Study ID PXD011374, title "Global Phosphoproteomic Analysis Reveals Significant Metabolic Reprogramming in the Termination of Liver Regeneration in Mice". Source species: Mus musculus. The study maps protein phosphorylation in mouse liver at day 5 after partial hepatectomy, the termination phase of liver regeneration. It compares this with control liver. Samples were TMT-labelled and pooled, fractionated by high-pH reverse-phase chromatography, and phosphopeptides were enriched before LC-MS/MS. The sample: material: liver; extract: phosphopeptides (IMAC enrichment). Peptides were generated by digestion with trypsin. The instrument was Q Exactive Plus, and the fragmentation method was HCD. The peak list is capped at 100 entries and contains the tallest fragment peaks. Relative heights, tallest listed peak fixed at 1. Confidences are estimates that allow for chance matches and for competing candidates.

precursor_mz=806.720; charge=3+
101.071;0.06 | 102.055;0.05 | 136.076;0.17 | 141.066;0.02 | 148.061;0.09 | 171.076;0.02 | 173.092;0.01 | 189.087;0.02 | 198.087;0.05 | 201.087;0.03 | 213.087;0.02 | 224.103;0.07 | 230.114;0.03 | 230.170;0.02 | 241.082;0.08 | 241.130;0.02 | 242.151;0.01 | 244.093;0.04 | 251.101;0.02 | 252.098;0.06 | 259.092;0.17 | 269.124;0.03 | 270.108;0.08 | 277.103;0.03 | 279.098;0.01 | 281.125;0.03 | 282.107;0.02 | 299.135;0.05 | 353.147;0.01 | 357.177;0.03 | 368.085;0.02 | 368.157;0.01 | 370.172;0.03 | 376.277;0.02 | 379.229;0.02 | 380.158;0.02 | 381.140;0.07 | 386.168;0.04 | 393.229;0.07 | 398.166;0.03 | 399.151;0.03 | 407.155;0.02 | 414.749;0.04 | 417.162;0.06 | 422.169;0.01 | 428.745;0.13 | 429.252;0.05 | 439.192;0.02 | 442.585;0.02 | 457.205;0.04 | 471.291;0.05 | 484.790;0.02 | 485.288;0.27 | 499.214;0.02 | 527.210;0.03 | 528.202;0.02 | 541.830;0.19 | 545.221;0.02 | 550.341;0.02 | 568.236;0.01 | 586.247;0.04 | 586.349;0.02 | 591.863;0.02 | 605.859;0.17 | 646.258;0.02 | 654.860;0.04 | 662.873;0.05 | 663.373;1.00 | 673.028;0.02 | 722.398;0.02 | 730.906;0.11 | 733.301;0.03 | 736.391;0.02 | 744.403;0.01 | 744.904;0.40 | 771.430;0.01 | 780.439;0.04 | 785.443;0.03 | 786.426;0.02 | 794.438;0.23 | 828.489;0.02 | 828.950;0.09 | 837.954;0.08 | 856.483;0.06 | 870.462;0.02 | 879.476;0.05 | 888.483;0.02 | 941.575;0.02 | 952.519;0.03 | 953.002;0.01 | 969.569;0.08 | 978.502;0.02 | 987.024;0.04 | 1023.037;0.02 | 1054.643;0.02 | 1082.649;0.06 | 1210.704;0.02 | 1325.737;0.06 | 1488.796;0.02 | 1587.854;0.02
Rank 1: [+229.1629]-RAEAQALLQDYVSTQS[+79.9663]AEE
Estimated confidence: 75%
Lower-ranked matches: [+229.1629]-RAEAQALLQDYVS[+79.9663]TQSAEE (15%); [+229.1629]-RAEAQALLQDYVST[+79.9663]QSAEE (10%)
The fragments leave the site open.
Peak assignments, assuming the first: {"Q immonium": 101.071, "E immonium": 102.055, "Y immonium": 136.076, "y_1": 148.061, "int ST-18": 171.076, "int AE-28": 173.092, "int ST": 189.087, "int AE": 201.087, "int TQ": 230.114, "whole tag": 230.170, "int LQ": 242.151, "int QD": 244.093, "int DY-28": 251.101, "y_2-18": 259.092, "y_2": 277.103, "int DY": 279.098, "int LQD": 357.177, "int S[+79.9663]AE": 368.085, "b_5^2": 393.229, "int QDY": 407.155, "y_4-98": 417.162, "b_6^2": 428.745, "b_7^2": 485.288, "b_8^2": 541.830, "y_5-98": 545.221, "b_3": 586.349, "b_9^2": 605.859, "b_10-17^2": 654.860, "b_10^2": 663.373, "y_7-98": 733.301, "b_11-17^2": 736.391, "b_11^2": 744.904, "b_5": 785.443, "b_12^2": 794.438, "a_6": 828.489, "b_13-18^2": 828.950, "b_13^2": 837.954, "b_6": 856.483, "b_14-18^2": 879.476, "b_14^2": 888.483, "a_7": 941.575, "b_7": 969.569, "b_16-98^2": 987.024, "b_8": 1082.649, "b_9": 1210.704, "b_10": 1325.737, "b_11": 1488.796}